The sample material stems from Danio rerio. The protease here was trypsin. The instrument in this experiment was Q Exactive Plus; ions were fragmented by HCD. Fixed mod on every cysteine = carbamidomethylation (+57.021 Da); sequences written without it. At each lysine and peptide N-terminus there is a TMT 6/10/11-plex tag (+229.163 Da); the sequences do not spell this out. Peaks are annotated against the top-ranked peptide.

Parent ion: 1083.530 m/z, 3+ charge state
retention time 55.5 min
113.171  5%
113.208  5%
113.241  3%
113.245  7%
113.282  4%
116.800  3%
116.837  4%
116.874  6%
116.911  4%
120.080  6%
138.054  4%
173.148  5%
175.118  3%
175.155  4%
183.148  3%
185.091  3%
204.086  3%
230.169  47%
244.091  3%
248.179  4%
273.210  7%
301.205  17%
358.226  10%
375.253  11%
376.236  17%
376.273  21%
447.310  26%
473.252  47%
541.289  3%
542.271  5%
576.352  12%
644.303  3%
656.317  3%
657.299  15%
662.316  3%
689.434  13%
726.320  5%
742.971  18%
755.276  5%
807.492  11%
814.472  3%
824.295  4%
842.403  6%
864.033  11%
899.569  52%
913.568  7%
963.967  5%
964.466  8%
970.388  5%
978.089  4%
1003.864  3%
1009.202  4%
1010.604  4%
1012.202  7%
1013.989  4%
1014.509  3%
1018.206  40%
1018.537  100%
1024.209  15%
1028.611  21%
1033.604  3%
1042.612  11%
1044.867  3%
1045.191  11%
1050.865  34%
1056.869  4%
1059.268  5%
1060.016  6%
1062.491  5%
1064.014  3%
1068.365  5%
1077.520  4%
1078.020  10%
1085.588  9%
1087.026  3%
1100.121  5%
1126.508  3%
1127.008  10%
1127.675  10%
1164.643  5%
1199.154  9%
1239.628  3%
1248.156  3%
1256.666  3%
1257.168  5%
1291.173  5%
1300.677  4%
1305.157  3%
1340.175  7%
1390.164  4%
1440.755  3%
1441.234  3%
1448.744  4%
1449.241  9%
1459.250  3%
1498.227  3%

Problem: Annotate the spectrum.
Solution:
m/z 230.17: cleaved tag
m/z 273.21: a1+
m/z 301.21: b1+
m/z 358.23: b2+
m/z 376.27: y1+
m/z 447.31: y2+
m/z 541.29: b4-H3PO4+
m/z 576.35: y3+
m/z 656.32: b5-H3PO4+
m/z 689.43: y4+
m/z 742.97: y9++
m/z 807.49: y10++
m/z 864.03: y11++
m/z 899.57: y6+
m/z 913.57: y12++
m/z 978.09: y13++
m/z 1010.60: y7-H2O+
m/z 1028.61: y7+
m/z 1033.60: y14-H2O++
m/z 1042.61: y14++
m/z 1050.87: precursor-H3PO4+++
m/z 1077.52: precursor-H2O+++
m/z 1100.12: y15++
m/z 1126.51: b16-H3PO4++
m/z 1127.68: y8+
m/z 1164.64: y16++
m/z 1199.15: y17-H3PO4++
m/z 1239.63: y17-NH3++
m/z 1256.67: y18-H3PO4++
m/z 1257.17: y18-H3PO4++ isotope
m/z 1340.18: y19-H3PO4++

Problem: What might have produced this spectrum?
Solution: AGNS(+79.97)DS(+79.97)EDEEVLEKVEPILEAK, probability 99%

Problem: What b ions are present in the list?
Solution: b1 and b2.

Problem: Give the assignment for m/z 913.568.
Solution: m/z: 913.568 | Ion: y12++ | Description: the last 12 residues (VLEKVEPILEAK), charge 2+

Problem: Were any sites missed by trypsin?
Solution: The sequence shows 1: after K14.